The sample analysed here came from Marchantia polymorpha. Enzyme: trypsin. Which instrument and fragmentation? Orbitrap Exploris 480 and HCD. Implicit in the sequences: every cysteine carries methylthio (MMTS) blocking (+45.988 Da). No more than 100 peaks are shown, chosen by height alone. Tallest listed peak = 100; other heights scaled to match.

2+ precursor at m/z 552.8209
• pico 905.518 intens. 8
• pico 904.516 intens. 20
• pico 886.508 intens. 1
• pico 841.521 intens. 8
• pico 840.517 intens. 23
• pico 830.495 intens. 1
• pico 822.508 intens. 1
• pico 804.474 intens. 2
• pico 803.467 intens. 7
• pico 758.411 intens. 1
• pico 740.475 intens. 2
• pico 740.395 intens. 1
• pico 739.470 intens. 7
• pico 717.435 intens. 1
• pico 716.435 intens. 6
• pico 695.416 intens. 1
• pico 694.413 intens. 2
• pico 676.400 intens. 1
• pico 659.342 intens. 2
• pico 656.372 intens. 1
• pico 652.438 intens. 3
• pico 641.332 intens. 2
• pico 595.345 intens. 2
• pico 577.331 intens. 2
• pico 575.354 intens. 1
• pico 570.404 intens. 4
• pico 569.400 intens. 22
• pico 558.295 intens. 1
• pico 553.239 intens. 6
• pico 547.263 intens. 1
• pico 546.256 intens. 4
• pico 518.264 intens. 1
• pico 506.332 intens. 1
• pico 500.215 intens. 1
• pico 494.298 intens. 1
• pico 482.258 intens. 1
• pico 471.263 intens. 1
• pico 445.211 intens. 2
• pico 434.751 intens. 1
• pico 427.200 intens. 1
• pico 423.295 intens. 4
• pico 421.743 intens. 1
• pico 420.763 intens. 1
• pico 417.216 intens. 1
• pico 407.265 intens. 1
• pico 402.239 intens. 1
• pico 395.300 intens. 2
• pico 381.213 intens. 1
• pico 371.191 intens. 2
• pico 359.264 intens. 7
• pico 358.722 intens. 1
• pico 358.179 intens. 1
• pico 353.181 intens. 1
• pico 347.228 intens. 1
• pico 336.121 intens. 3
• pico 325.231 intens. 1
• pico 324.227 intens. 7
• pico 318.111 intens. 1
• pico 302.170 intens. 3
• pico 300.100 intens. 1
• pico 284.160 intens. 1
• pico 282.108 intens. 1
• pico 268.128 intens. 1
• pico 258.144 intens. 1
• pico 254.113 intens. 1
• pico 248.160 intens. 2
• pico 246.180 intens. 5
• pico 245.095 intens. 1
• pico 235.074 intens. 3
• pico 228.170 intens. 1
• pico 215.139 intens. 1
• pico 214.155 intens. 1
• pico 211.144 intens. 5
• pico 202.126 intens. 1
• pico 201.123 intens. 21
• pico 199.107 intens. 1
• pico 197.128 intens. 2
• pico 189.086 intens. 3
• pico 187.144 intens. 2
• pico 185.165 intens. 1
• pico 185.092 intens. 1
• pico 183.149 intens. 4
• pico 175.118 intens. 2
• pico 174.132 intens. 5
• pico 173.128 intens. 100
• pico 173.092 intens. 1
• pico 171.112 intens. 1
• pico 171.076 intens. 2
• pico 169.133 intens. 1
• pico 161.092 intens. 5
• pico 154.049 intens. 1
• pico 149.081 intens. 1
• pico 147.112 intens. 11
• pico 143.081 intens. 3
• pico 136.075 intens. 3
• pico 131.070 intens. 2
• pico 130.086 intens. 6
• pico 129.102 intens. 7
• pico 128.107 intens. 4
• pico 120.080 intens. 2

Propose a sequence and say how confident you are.
SITSM(ox)PILVK (prob. 99%)

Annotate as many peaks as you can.
129.102  y1-H2O
130.086  y1-NH3
147.112  y1
161.092  internal TS-CO
171.076  internal TS-H2O
173.128  a2
174.132  a2 M+1
183.149  internal PI-CO
187.144  internal IT-CO
189.086  internal TS
197.128  internal IT-H2O
201.123  b2
202.126  b2 M+1
211.144  internal PI
215.139  internal IT
228.170  y2-H2O
235.074  internal SM(ox)
245.095  internal M(ox)P
246.180  y2
284.160  b3-H2O
302.170  b3
318.111  internal TSM(ox)-H2O
324.227  internal PIL
325.231  internal PIL M+1
336.121  internal TSM(ox)
358.179  internal M(ox)PI
358.722  y6++
359.264  y3
371.191  b4-H2O
402.239  y7++
423.295  internal PILV
445.211  internal SM(ox)PI
471.263  internal M(ox)PIL
569.400  y5
570.404  y5 M+1
652.438  y6-CH4SO
716.435  y6
717.435  y6 M+1
739.470  y7-CH4SO
740.475  y7-CH4SO M+1
803.467  y7
804.474  y7 M+1
840.517  y8-CH4SO
841.521  y8-CH4SO M+1
886.508  y8-H2O
904.516  y8
905.518  y8 M+1